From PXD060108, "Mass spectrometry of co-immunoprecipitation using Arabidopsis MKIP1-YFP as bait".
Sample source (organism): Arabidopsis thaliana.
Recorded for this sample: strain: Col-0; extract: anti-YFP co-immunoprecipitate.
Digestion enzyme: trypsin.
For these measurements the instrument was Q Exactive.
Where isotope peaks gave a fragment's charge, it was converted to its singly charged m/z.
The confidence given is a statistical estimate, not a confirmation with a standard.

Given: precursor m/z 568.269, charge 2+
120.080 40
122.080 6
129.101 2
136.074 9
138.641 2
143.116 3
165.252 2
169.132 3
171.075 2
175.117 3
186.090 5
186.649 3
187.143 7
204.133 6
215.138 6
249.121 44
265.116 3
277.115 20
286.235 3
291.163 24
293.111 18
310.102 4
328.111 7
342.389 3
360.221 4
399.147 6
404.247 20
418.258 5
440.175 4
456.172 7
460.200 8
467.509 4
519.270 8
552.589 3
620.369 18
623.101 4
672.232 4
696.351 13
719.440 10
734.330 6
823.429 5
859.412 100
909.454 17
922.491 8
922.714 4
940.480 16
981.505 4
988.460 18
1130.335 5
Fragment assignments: 204.13 = y2, 291.16 = y3, 404.25 = y4, 696.35 = y6, 859.41 = y7, 988.46 = y8, 277.12 = b2, 440.18 = b3, 129.10 = y1-H2O, 249.12 = a2, 265.12 = internal EY-CO, 293.11 = internal EY, 456.17 = internal YEY, 120.08 = F immonium, 136.07 = Y immonium
Matches:
* FEYEYLSGK [confident]
Chemical formula: C54H74N10O17 | Theoretical neutral mass: 1134.5233 Da | Intensity explained: 62% | Bonds covered: 6 of 8